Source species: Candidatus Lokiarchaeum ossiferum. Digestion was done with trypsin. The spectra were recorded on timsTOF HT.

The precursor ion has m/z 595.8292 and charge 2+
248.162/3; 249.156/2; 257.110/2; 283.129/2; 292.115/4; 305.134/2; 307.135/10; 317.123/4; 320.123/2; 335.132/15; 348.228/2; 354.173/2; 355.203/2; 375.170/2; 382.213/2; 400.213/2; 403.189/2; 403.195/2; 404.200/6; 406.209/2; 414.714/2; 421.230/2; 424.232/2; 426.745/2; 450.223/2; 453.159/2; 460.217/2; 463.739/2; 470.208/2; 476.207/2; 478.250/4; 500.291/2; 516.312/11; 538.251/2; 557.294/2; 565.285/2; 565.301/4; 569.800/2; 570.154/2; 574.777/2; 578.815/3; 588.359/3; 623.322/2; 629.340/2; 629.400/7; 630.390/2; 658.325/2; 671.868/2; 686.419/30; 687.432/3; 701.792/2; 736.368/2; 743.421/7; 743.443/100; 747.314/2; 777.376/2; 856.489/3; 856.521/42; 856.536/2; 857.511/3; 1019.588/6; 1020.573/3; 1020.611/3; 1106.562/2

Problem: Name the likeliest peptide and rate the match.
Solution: GNYIGGIVEIR
Confidence in the match: firm

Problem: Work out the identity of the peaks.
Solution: y7 = 743.443; y8 = 856.521; y6 = 686.419; b3 = 335.132; y4 = 516.312; a3 = 307.135; y5 = 629.400; y9 = 1019.588; b3-18 = 317.123; b7-17 = 658.325; y3-17 = 400.213

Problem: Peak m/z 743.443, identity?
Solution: The ion y7 gives the peak at m/z 743.443; it corresponds to the last 7 residues (GGIVEIR), charge 1+.

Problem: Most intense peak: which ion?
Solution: m/z 743.443 is labelled y7, which refers to the last 7 residues (GGIVEIR), charge 1+.